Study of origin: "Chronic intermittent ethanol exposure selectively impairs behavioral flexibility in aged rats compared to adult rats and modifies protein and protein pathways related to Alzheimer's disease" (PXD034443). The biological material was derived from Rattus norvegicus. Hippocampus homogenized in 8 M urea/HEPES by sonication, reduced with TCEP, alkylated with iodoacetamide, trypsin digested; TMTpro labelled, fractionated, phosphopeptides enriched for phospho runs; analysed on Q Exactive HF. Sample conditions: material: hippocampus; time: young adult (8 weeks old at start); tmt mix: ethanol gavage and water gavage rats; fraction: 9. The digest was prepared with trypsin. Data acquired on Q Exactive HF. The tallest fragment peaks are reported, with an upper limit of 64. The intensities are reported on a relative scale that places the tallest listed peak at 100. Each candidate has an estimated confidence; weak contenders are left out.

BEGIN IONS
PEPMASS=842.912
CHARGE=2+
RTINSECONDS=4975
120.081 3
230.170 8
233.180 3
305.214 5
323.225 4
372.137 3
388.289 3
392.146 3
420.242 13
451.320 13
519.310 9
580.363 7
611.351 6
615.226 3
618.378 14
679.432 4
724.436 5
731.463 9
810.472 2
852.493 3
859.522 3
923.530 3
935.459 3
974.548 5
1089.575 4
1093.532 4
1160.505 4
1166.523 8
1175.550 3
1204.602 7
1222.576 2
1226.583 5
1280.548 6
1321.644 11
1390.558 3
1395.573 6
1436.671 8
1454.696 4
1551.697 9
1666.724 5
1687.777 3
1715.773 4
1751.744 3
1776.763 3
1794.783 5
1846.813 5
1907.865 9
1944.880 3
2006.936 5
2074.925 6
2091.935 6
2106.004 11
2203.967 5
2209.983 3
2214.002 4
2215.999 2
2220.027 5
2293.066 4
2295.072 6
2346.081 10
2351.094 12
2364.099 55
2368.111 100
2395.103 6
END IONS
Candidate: [Acetyl]-AEEQDFAQLC[Carbamidomethyl]K[TMTpro] (90%)
Mods: acetylation on the N-terminus, carbamidomethylation on C10 and a TMTpro tag on K11
Protein match: Kelch-like protein 22 (Klhl22, D3ZZC3)
Position in protein: 2-12
Organism: Rattus norvegicus
Precursor neutral mass: 1683.809 Da
Residues the ladder does not order: A1-E3, Q4-D5
Labelled peaks: [(451.320, "y1"), (611.351, "y2"), (305.214, "whole tag"), (724.436, "y3"), (372.137, "b3"), (615.226, "b5"), (120.081, "immonium F"), (923.530, "y5"), (852.493, "y4")]